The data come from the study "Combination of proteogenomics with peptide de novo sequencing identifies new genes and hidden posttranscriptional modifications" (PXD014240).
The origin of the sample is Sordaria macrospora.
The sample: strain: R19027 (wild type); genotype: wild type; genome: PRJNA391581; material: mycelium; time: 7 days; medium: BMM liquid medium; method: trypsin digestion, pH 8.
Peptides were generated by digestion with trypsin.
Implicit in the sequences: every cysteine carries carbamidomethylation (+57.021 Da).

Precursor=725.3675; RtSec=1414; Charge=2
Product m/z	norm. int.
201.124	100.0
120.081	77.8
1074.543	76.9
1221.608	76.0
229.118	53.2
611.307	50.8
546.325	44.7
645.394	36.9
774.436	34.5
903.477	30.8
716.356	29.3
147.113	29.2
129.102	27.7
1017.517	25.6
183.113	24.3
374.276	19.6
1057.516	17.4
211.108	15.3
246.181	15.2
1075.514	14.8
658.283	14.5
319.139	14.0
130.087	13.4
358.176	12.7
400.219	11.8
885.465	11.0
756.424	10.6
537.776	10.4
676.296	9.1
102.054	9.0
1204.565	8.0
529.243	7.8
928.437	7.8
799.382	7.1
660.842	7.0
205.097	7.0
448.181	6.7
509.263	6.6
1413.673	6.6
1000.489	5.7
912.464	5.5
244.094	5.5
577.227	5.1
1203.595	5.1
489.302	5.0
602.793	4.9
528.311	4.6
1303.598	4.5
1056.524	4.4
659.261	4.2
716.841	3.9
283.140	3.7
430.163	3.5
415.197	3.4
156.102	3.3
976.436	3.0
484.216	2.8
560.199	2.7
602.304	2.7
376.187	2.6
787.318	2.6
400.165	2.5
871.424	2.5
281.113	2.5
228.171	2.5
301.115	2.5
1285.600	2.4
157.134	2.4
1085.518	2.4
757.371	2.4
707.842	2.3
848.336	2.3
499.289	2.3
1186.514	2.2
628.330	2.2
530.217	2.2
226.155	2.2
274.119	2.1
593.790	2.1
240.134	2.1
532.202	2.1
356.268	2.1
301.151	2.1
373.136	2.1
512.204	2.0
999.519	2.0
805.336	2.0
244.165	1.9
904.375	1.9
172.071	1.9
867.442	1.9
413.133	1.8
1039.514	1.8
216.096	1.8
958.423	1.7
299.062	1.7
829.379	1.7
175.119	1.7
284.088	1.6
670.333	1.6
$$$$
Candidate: EVFGNEEVGDKVK
P(correct): 0.99
Molecular formula: C63H100N16O23
Precursor error: +3.9 ppm
Explained intensity: 86%
Backbone bonds with an ion: 12 of 12
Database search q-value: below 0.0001
Source protein: FAD/NAD(P)-binding domain-containing protein (SMACR_05687, A0A8S8ZW16)
Position in protein: 595-607
Species: Sordaria macrospora
Neutral mass: 1448.720 Da
Order not shown by the fragments: none
Explained peaks:
mz,ion
102.054,a1
120.081,Imm-F
129.102,y1-H2O
130.087,y1-NH3
147.113,y1
172.071,internal GN
201.124,a2
205.097,internal FG
211.108,b2-H2O
216.096,internal NE-CO
228.171,y2-H2O
229.118,b2
244.094,internal NE
246.181,y2
301.115,internal GNE
301.151,internal GDK
319.139,internal FGN
356.268,y3-H2O
358.176,b3-H2O
373.136,internal NEE
374.276,y3
376.187,b3
400.219,internal VGDK
415.197,b4-H2O
448.181,internal FGNE
489.302,y4
509.263,y9++
528.311,y5-H2O
529.243,b5-H2O
537.776,y10++
546.325,y5
602.304,y11-H2O++
602.793,y11-NH3++
611.307,y11++
645.394,y6
658.283,b6-H2O
659.261,b6-NH3
660.842,y12++
676.296,b6
716.356,parent-H2O++
756.424,y7-H2O
774.436,y7
787.318,b7-H2O
805.336,b7
885.465,y8-H2O
903.477,y8
999.519,y9-H2O
1000.489,y9-NH3
1017.517,y9
1056.524,y10-H2O
1057.516,y10-NH3
1074.543,y10
1203.595,y11-H2O
1221.608,y11
1285.600,b12-H2O